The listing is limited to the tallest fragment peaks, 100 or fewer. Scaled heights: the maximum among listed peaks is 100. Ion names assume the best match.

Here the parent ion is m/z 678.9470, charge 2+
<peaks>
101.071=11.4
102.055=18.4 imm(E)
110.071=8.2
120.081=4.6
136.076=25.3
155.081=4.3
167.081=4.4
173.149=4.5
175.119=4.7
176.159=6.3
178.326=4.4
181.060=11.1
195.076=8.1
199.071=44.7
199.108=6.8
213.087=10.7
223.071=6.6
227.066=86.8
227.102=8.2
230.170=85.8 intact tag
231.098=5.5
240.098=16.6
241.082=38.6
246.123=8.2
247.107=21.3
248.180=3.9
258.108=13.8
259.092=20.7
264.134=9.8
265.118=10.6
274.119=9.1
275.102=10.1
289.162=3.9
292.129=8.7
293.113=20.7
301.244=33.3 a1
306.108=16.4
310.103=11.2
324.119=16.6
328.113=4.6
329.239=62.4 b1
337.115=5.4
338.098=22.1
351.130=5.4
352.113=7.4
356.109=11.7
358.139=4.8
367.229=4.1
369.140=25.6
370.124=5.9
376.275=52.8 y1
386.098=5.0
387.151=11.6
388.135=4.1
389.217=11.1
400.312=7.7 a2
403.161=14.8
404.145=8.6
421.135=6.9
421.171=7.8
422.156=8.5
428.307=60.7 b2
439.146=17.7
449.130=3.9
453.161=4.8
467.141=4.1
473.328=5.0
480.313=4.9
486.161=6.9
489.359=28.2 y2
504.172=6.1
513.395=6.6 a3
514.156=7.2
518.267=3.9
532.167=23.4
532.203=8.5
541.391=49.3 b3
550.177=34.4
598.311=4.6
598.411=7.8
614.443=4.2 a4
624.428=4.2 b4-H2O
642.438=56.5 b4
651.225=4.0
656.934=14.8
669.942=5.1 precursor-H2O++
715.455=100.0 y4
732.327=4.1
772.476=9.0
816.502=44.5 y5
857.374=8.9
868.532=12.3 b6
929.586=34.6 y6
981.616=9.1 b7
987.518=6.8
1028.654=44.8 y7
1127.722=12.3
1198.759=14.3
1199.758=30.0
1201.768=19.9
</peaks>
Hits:
- (tmt)-VVITPEIK(tmt), confident, 99%
Mods: a TMT 6/10/11-plex tag on the N-terminus and a TMT 6/10/11-plex tag on K8
Formula: C58[13C]8H115N11[15N]2O16
Calculated monoisotopic mass: 1355.8794 Da
Cleavages seen: 6 of 7
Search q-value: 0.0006
Neutral mass: 1355.879 Da
Stretches of unproven order: P5-E6

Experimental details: Species of origin: Mus musculus. Experimental condition: strain: C57BL/6J; material: quadriceps muscle; extract: TiO2 phosphopeptide enrichment (acetyl-lysine flow-through); sex: female; mixed groups: young, aged, aged + Corylin, pooled reference. Proteins were proteolysed with trypsin. The measurements were made on Orbitrap Fusion Lumos.